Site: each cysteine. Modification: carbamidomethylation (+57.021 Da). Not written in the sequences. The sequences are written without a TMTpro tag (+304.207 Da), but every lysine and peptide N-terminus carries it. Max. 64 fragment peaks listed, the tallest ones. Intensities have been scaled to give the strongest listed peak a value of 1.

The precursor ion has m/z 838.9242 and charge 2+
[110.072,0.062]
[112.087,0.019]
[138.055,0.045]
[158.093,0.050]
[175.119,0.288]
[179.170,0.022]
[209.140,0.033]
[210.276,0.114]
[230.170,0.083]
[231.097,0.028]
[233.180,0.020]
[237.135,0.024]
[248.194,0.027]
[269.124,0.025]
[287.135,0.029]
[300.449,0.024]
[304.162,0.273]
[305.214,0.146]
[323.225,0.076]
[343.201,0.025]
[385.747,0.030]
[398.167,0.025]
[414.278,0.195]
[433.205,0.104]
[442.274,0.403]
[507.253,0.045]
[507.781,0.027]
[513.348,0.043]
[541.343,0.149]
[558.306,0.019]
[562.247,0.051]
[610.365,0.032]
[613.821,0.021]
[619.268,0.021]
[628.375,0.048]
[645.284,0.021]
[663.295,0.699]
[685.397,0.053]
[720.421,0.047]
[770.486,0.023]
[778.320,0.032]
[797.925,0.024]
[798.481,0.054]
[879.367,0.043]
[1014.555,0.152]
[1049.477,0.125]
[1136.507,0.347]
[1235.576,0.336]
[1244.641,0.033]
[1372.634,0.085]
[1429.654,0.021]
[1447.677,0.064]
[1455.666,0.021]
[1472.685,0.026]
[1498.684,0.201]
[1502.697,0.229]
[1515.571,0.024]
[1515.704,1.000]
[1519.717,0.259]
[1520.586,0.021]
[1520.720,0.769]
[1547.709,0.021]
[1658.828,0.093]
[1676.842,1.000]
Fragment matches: 1676.84 precursor; 663.30 y5; 442.27 b1; 1136.51 y10; 1235.58 y11; 175.12 y1; 304.16 y2; 414.28 a1; 1014.56 b7; 541.34 b2; 305.21 tag ion; 1049.48 y9; 433.21 y3; 110.07 imm H; 798.48 b5; 685.40 b4; 562.25 y4; 158.09 y1-NH3; 628.38 b3; 879.37 y7; 513.35 a2; 1244.64 b9; 778.32 y6; 610.37 b3-H2O; 287.14 y2-NH3; 231.10 int TE; 507.78 b7++; 770.49 a5; 613.82 b9-H2O++; 645.28 y5-H2O; 558.31 b8++; 112.09 imm R-NH3
Plausible peptides:
1. HVSGITDTEEER (99%)
PTMs: only the fixed ones | Formula: C63[13C]7H114N18[15N]2O27 | Precursor mass error: +0.0 ppm | Share of listed intensity explained: 58% | Species: Homo sapiens | Residues whose order the peaks leave open: none

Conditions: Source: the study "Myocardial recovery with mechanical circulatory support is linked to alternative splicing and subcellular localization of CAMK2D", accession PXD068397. Sample organism: Homo sapiens. The proteins underwent trypsin digestion. Tandem mass spectra were obtained on Q Exactive HF-X. These are deconvoluted peaks, so an ion of higher charge, the precursor included, can appear at its 1+ m/z.